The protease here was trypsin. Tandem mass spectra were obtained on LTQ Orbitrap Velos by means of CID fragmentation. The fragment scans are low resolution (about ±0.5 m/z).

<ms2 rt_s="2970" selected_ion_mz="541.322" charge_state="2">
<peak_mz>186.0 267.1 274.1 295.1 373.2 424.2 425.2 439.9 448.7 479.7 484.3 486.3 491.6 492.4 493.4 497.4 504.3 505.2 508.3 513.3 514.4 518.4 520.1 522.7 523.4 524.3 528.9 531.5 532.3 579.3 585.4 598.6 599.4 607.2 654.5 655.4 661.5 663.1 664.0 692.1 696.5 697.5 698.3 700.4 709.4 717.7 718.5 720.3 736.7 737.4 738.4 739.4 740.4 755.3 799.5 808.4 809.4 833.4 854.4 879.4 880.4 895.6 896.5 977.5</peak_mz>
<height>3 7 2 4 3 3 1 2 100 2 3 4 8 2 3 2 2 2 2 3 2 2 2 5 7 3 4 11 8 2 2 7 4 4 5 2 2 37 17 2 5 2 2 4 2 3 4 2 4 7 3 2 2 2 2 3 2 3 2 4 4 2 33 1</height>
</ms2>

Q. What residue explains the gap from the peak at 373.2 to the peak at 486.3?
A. Taking the difference yields 113.1, in agreement with leucine or isoleucine (L/I), residue mass 113.1.

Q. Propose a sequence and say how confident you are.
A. NAPVDVLVVR (secure)

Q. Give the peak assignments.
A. y3 +VVR at 373.2 | y4 +L at 486.3 | y6 +DV at 700.4 | y8 +PV at 896.5 | y8²⁺ at 448.7 | y9²⁺ +A at 484.3 | b2 +NA at 186.0 | b7 at 709.4 | b8 +V at 808.4 | b8+i at 809.4